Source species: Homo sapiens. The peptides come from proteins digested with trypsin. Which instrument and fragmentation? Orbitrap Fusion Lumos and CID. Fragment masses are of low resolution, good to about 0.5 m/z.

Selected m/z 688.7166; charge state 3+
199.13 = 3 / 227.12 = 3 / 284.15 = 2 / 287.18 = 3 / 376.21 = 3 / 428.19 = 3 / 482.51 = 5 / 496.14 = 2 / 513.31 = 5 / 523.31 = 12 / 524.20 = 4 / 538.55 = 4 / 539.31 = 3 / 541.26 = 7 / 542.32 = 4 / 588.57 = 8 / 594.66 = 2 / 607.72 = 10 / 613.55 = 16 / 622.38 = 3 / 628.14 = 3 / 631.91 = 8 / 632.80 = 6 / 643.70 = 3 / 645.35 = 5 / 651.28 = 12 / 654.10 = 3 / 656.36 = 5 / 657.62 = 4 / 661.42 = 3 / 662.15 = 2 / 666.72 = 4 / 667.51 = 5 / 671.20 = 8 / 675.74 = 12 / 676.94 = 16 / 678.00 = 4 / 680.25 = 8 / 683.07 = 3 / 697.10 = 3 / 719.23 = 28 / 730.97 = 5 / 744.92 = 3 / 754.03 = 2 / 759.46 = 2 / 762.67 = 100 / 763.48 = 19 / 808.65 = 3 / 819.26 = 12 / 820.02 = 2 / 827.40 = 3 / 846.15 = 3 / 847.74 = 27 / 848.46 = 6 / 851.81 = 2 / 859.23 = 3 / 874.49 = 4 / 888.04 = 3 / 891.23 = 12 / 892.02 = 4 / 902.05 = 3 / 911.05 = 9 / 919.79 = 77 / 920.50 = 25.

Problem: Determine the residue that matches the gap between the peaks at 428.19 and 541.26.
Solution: That is a gap of 113.07, so it matches leucine or isoleucine (L/I) (residue mass 113.08).

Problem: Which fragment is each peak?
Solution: 199.13 a2, 227.12 b2, 284.15 b3, 376.21 y1, 428.19 b5, 523.31 y2, 524.20 y2 13C, 541.26 b6, 613.55 y16 3+, 622.38 y3, 631.91 y9 2+, 651.28 y17 3+, 675.74 y10 2+, 719.23 y11 2+, 762.67 y12 2+, 819.26 y13 2+, 847.74 y14 2+, 891.23 y15 2+, 919.79 y16 2+

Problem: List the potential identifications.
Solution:
1) ILGSGISSSSVLHGM(+15.99)VFK(+229.16) [99%]

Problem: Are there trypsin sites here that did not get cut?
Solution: No.